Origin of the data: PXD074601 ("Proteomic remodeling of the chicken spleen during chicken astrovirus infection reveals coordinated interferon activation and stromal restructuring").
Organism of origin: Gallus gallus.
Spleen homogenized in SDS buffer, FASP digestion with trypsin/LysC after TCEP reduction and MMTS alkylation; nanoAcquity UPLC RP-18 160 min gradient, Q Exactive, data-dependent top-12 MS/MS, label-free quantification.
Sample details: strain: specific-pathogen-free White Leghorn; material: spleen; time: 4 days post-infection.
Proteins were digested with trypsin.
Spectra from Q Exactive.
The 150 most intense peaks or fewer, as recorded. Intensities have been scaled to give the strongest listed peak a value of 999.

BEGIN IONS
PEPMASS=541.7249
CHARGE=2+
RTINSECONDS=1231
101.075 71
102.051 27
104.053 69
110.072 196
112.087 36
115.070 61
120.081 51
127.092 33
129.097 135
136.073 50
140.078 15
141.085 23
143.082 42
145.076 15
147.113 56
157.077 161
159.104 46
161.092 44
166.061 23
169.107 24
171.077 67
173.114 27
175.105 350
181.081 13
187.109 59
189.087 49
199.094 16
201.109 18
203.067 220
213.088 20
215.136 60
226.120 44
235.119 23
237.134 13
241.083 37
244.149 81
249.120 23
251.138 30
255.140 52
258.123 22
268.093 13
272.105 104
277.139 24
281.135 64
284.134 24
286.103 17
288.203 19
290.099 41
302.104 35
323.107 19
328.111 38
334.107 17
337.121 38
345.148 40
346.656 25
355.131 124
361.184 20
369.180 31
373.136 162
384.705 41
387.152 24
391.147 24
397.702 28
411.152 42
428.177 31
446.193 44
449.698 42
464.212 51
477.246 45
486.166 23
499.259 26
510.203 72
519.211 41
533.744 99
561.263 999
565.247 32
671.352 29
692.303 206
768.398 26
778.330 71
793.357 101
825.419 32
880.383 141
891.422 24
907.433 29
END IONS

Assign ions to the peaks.
y4 = 464.212, y5 +P = 561.263, y5²⁺ = 281.135, y6 +M = 692.303, y6²⁺ = 346.656, y7 +T = 793.357, y8 +S = 880.383, b2 +SD = 203.067, b3 +S = 290.099, b4 +T = 391.147, b4-H2O = 373.136, internal PSSD = 387.152, M immonium = 104.053, R-NH3 immonium = 112.087

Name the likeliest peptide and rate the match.
SDSTMPSSDR, 99%

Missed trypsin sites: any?
No missed sites.

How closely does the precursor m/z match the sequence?
The theoretical m/z is 541.7246, which gives an error of +0.6 ppm.

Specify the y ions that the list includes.
y4, y5, y6, y7 and y8.